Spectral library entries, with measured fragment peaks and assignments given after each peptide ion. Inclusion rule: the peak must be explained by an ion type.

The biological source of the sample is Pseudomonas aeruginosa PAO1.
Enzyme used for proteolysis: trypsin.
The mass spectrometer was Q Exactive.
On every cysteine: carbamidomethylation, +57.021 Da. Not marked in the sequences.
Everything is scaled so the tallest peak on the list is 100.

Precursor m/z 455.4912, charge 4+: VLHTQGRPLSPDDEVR
(158.092, 8.1) <y1-17>
(175.119, 64.0) <y1>
(185.165, 21.0) <a2>
(274.187, 84.8) <y2>
(350.218, 24.8) <b3>
(365.671, 35.1) <y6^2>
(385.219, 20.5) <y3-18>
(403.230, 32.6) <y3>
(501.794, 38.5) <b9^2>
(518.254, 81.9) <y4>
(536.311, 49.0) <b10-18^2>
(545.311, 100.0) <b10^2>
(615.271, 8.3) <y5-18>
(633.280, 73.2) <y5>
(730.337, 18.7) <y6>
(735.373, 19.5) <y13^2>
Certainty: high, 99%

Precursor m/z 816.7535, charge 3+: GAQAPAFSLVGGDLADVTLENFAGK
(169.097, 7.6) <int(AP)>
(187.107, 7.6) <y2-17>
(200.102, 10.0) <int(AQ)>
(201.123, 7.2) <int(SL)>
(204.134, 21.5) <y2>
(257.124, 67.3) <b3>
(275.171, 21.1) <y3>
(316.166, 10.2) <int(PAF)>
(328.158, 34.9) <b4>
(403.195, 8.3) <int(PAFS)>
(422.240, 17.4) <y4>
(516.281, 17.4) <int(PAFSL)>
(536.282, 28.2) <y5>
(615.349, 19.5) <int(PAFSLV)>
(643.317, 22.7) <b7>
(665.323, 49.0) <y6>
(730.343, 17.7) <b8>
(778.408, 48.9) <y7>
(843.435, 13.4) <b9>
(879.454, 100.0) <y8>
(942.501, 18.3) <b10>
(978.522, 25.1) <y9>
(1093.550, 61.2) <y10>
(1164.587, 41.5) <y11>
(1171.572, 17.5) <b13>
(1277.667, 8.2) <y12>
(1470.720, 8.6) <b16>
(1506.741, 30.5) <y15>
(1605.818, 8.6) <y16>
Certainty: high, 99%

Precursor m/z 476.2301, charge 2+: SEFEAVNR
(72.081, 100.0) <Imm-V>
(102.055, 4.4) <Imm-E>
(120.081, 41.4) <Imm-F>
(158.092, 2.7) <y1-17>
(175.119, 40.1) <y1>
(189.087, 49.1) <a2>
(217.082, 42.4) <b2>
(272.135, 5.2) <y2-17>
(289.162, 5.3) <y2>
(348.155, 2.3) <int(FEA)>
(364.150, 2.4) <b3>
(368.191, 2.5) <y6^2>
(388.230, 11.7) <y3>
(459.267, 41.3) <y4>
(588.311, 25.8) <y5>
(735.379, 34.0) <y6>
Certainty: high, 99%

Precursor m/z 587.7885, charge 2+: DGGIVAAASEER
(86.097, 100.0) <Imm-L/I>
(143.118, 11.0) <int(GI-28)>
(171.113, 4.9) <int(GI)>
(175.119, 21.3) <y1>
(185.165, 11.3) <int(IV-28)>
(213.160, 4.1) <int(IV)>
(230.077, 48.2) <b3>
(288.120, 3.5) <int(ASE)>
(304.162, 6.9) <y2>
(315.165, 29.0) <a4>
(343.160, 38.5) <b4>
(414.237, 5.0) <a5>
(415.195, 4.1) <y3-18>
(442.229, 4.7) <b5>
(520.233, 11.9) <y4>
(591.267, 21.5) <y5>
(662.308, 37.3) <y6>
(733.347, 82.5) <y7>
(832.416, 93.5) <y8>
Certainty: high, 99%

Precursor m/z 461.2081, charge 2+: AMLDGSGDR
(86.097, 61.6) <Imm-L/I>
(104.053, 11.6) <Imm-M>
(158.093, 2.2) <y1-17>
(175.090, 100.0) <a2>
(175.119, 19.2) <y1>
(201.124, 5.5) <int(LD-28)>
(203.085, 53.0) <b2>
(217.138, 12.5) <int(ML-28)>
(229.118, 8.4) <int(LD)>
(245.132, 4.3) <int(ML)>
(316.172, 3.4) <b3>
(347.167, 6.7) <y3>
(434.199, 2.4) <y4>
(474.192, 1.6) <y5-17>
(491.221, 65.2) <y5>
(588.241, 4.7) <y6-18>
(589.227, 1.6) <y6-17>
(606.248, 56.9) <y6>
(701.326, 1.5) <y7-18>
(719.334, 43.4) <y7>
Certainty: high, 99%